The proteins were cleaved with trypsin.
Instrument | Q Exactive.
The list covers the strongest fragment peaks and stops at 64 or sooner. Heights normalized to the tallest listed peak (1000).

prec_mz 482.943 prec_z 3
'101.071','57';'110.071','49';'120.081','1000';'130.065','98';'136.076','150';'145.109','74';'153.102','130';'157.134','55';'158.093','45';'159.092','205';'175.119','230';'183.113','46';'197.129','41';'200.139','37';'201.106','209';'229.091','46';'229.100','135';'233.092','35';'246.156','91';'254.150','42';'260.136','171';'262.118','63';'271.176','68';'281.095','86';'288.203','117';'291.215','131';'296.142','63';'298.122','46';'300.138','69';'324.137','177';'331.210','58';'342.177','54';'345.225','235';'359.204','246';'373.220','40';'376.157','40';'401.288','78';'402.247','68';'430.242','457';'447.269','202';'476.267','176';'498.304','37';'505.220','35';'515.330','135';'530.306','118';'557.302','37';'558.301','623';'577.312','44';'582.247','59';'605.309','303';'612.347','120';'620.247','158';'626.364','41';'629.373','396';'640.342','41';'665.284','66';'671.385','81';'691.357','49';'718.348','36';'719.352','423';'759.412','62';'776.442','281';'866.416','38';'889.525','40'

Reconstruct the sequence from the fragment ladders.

The precursor ion (m/z 482.943, charge 3+) has a neutral mass of 1445.807 Da.

y series read C-terminus first; origin at water plus a proton (19.018):
y1 175.119: +156.101 = R
y2 288.203: +113.084 = L/I
y3 401.288: +113.085 = L/I
y4 515.330: +114.042 = N
y5 629.373: +114.043 = N
y6 776.442: +147.069 = F
y7 889.525: +113.083 = L/I
How far from the last y ion to MH+? 557.29 = an unassigned stretch

b ladder from the N-terminus, baseline proton = 1.007:
b1 260.136: +259.129 = D with the terminal +144.10
b2 359.204: +99.068 = V
b3 430.242: +71.038 = A
b4 558.301: +128.059 = Q
b5 671.385: +113.084 = L/I

The assignment is [iTRAQ4plex]-DVAQIFNNILR, and calculation gives its mass as 1445.811 Da. The mass differences alone cannot distinguish L from I.

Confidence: near certain
Assigned peaks:
  101.071 Imm-Q
  120.081 Imm-F
  145.109 intact tag
  158.093 y1-NH3
  175.119 y1
  229.091 int(NN)
  260.136 b1
  262.118 int(FN)
  271.176 y2-NH3
  288.203 y2
  331.210 a2
  342.177 int(NNI)
  359.204 b2
  401.288 y3
  402.247 a3
  430.242 b3
  498.304 y4-NH3
  515.330 y4
  530.306 a4
  558.301 b4
  612.347 y5-NH3
  629.373 y5
  671.385 b5
  759.412 y6-NH3
  776.442 y6
  889.525 y7